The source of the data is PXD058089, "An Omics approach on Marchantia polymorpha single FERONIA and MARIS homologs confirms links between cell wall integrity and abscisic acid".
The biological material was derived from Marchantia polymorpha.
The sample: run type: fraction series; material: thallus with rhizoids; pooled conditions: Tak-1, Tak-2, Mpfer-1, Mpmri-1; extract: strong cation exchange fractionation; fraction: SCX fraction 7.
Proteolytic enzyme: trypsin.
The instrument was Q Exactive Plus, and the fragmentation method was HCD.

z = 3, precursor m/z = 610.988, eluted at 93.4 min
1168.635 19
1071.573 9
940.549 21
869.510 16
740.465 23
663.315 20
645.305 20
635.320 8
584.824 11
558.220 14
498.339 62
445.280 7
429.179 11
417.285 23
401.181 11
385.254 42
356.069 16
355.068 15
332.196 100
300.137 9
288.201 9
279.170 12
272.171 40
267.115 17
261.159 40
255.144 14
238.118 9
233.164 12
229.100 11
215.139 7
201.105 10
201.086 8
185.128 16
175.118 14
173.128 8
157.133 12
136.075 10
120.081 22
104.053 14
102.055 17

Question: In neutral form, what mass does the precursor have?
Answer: The m/z less the proton mass (1.00728), all multiplied by 3, is 1829.942 Da.

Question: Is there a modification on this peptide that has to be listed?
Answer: No modifications to list.

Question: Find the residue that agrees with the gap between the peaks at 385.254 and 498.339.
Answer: The residue mass of leucine or isoleucine (L/I) is 113.084, which matches the gap of 113.085.

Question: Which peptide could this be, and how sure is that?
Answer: MYGPTIPMAEEILIPR - 99%

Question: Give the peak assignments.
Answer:
102.055 imm. E
104.053 imm. M
136.075 imm. Y
175.118 y1
201.086 int. AE
201.105 int. PM-28
215.139 int. TI
229.100 int. PM
255.144 y2-17
267.115 a2
272.171 y2
300.137 int. PMA
385.254 y3
429.179 int. PMAE
498.339 y4
558.220 int. PMAEE
584.824 y10(2+)
635.320 a6
645.305 b6-18
663.315 b6
740.465 y6
869.510 y7
940.549 y8
1168.635 y10

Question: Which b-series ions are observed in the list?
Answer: b6.

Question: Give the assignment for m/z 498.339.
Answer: Assignment for m/z 498.339: y4, i.e. the last 4 residues (LIPR), charge 1+.

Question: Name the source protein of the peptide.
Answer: Amine oxidase domain-containing protein (AXG93_1988s1270, A0A176VX22), residues 387 to 402 (not unique: other genes encoding it, 1).